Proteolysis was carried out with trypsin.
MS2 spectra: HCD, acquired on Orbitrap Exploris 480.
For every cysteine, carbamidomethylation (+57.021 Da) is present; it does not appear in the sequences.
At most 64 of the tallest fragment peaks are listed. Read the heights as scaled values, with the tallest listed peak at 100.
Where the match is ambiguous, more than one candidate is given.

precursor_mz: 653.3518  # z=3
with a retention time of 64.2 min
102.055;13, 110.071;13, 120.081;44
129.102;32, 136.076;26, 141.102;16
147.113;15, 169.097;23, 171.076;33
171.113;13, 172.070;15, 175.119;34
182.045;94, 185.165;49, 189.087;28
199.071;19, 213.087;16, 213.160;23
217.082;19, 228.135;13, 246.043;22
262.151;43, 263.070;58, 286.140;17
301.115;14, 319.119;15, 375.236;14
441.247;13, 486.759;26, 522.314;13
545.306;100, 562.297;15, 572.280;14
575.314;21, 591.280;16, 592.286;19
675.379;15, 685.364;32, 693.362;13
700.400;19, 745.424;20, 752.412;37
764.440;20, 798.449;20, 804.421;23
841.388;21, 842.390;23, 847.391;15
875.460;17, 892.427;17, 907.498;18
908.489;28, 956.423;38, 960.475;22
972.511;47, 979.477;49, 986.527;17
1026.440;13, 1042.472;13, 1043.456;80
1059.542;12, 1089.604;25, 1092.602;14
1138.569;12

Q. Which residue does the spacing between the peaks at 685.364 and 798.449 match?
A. With a residue mass of 113.084, leucine or isoleucine (L/I) matches the gap of 113.085.

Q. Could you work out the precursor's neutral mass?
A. From (m/z − 1.00728) × 3 we get 1957.034 Da.

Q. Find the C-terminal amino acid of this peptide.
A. Arginine, symbol R.

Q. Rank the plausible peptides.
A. SRAGAELLTSPAELSNVSR
Estimated confidence: 90%

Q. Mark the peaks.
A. immonium E at 102.06 | y1+ at 175.12 | y2+ at 262.15 | b9-H2O++ at 441.25 | y9++ at 486.76 | y5+ at 562.30 | b6+ at 572.28 | y6+ at 675.38 | b7+ at 685.36 | b8+ at 798.45 | y7+ at 804.42 | y8+ at 875.46 | y9+ at 972.51 | b10+ at 986.53 | y10+ at 1059.54

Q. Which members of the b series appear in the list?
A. b6, b7, b8 and b10.

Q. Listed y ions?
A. y1, y2, y5, y6, y7, y8, y9 and y10.

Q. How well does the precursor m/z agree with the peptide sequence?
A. The calculated value is m/z 653.3482, and the resulting error is +5.5 ppm.